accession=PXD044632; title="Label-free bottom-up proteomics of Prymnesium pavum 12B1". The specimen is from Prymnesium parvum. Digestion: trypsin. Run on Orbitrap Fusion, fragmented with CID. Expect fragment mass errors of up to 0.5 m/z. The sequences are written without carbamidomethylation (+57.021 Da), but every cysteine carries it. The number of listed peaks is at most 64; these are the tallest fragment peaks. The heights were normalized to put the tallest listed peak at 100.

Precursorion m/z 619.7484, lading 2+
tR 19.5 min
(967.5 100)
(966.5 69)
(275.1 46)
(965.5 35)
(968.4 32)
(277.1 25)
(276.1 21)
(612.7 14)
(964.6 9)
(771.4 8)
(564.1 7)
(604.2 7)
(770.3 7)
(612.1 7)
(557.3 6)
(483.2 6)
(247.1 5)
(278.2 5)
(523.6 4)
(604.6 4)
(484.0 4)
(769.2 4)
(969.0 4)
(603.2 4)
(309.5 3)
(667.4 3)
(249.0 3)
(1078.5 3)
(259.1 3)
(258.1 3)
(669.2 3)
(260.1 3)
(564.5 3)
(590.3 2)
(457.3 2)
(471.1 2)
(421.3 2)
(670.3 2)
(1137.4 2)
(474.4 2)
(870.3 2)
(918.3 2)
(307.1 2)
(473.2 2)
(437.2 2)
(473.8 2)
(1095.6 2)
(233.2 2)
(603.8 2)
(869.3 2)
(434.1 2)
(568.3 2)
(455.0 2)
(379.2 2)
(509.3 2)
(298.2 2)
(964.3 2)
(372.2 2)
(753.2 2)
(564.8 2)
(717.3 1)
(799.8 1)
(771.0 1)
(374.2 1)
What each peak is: 667.4: y5, 964.6: y8, 275.1: b2, 471.1: b4, 258.1: b2-NH3, 247.1: a2
Sequence: NCPVTCEACK
ID confidence: probable, 90%
Modified residues: only the fixed ones
Formula: C47H79N15O18S3
Monoisotopic mass: 1237.4890 Da
Precursor mass error: -5.4 ppm
Backbone bonds with an ion: 3 of 9
Organism: Prymnesium parvum
Order not shown by the fragments: N1-C2, P3-V4, C6-K10